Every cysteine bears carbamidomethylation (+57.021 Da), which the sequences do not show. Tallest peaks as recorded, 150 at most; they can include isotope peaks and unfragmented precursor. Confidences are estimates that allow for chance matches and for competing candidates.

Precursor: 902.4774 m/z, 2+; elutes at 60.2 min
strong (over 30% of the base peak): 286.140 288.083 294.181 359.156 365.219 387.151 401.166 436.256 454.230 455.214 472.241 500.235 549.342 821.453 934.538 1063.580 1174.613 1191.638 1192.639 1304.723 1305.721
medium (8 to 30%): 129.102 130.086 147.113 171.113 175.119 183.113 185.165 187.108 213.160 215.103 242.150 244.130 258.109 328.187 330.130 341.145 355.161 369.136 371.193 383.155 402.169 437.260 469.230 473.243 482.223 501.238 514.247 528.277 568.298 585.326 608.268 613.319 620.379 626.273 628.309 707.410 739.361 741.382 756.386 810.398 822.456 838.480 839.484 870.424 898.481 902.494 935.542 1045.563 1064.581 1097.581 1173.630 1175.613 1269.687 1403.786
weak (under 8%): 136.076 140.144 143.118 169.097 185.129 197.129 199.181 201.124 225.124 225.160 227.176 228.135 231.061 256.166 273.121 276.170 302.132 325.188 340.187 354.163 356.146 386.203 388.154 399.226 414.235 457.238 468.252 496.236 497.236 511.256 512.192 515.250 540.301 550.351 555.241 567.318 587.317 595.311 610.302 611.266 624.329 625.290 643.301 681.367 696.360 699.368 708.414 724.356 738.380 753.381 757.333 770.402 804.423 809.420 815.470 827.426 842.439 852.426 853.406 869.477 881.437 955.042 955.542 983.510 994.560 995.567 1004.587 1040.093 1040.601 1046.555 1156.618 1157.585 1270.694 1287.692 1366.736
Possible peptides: {"LGDDVIQELNSAIAAFK": 0.99}
Mods: none; Monoisotopic mass: 1802.9414 Da; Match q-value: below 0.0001; Source protein: ATP synthase subunit alpha (atpA, Q0RDB2)
Marked peaks: 129.10 is y(1)-18; 130.09 is y(1)-17; 143.12 is a(2); 147.11 is y(1); 171.11 is b(2); 185.13 is AI internal; 185.17 is VI-28 internal; 187.11 is DV-28 internal; 213.16 is VI internal; 215.10 is DV internal; 228.14 is LN internal; 231.06 is DD internal; 242.15 is IQ internal; 256.17 is AIA internal; 258.11 is QE internal; 273.12 is NSA internal; 276.17 is y(2)-18; 286.14 is b(3); 288.08 is GDD internal; 294.18 is y(2); 328.19 is DVI internal; 330.13 is DDV internal; 365.22 is y(3); 371.19 is IQE internal; 383.16 is b(4)-18; 386.20 is LNSA internal; 387.15 is GDDV internal; 388.15 is GDDV internal iso1; 401.17 is b(4); 402.17 is b(4) iso1; 436.26 is y(4); 437.26 is y(4) iso1; 472.24 is a(5); 473.24 is a(5) iso1; 482.22 is b(5)-18; 500.24 is b(5); 501.24 is b(5) iso1; 549.34 is y(5); 585.33 is a(6); 587.32 is y(11)-18^2+; 595.31 is b(6)-18; 613.32 is b(6); 620.38 is y(6); 707.41 is y(7); 708.41 is y(7) iso1; 724.36 is b(7)-17; 741.38 is b(7); 804.42 is y(8)-17; 821.45 is y(8); 822.46 is y(8) iso1; 870.42 is b(8); 934.54 is y(9); 935.54 is y(9) iso1; 983.51 is b(9); 1045.56 is y(10)-18; 1063.58 is y(10); 1064.58 is y(10) iso1; 1173.63 is y(11)-18; 1174.61 is y(11)-17; 1175.61 is y(11)-17 iso1; 1191.64 is y(11); 1192.64 is y(11) iso1; 1287.69 is y(12)-17; 1304.72 is y(12); 1305.72 is y(12) iso1; 1403.79 is y(13)

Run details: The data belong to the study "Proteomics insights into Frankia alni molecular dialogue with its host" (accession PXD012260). The sample was sourced from Frankia alni ACN14a. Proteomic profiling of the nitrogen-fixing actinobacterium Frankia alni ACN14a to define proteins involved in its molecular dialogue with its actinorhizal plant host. Conditions of this sample: strain: ACN14a. Protease for the digest: trypsin. Recorded on Q Exactive.